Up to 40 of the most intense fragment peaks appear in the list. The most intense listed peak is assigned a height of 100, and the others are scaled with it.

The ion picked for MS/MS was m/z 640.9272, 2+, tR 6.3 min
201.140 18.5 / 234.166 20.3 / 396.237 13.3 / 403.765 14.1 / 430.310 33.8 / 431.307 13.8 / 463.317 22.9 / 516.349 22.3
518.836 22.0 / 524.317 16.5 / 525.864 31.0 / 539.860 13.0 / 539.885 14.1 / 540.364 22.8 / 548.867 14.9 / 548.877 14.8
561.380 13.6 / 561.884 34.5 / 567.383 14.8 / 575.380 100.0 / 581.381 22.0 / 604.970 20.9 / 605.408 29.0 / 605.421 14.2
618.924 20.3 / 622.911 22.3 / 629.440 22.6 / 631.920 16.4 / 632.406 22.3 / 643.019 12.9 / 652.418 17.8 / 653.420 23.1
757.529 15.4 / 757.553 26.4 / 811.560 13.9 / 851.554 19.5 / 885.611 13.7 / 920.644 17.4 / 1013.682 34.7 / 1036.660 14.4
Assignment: APVAGKKAKKGIL - secure, 99%
Modifications: none
Share of listed intensity explained: 49%
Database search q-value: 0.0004
Measured neutral mass: 1279.840 Da
Order not shown by the fragments: P2-V3, A4-G5, A8-K9, K10-G11
Peak annotations: 430.310 y4, 463.317 y9-NH3(2+), 518.836 b11(2+), 524.317 b6, 575.380 b12(2+), 581.381 int(PVAGKK), 605.408 y12(2+), 629.440 y6, 631.920 precursor-H2O(2+), 632.406 precursor-NH3(2+), 652.418 b7, 757.529 y7, 851.554 b9, 885.611 y8, 1013.682 y10, 1036.660 b11

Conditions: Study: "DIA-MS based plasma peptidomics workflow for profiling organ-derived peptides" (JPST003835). The sample was prepared from Mus musculus. Sample conditions: material: liver; extract: endogenous peptide extract. Digestion protocol: none (no protease). Instrument of acquisition: timsTOF HT.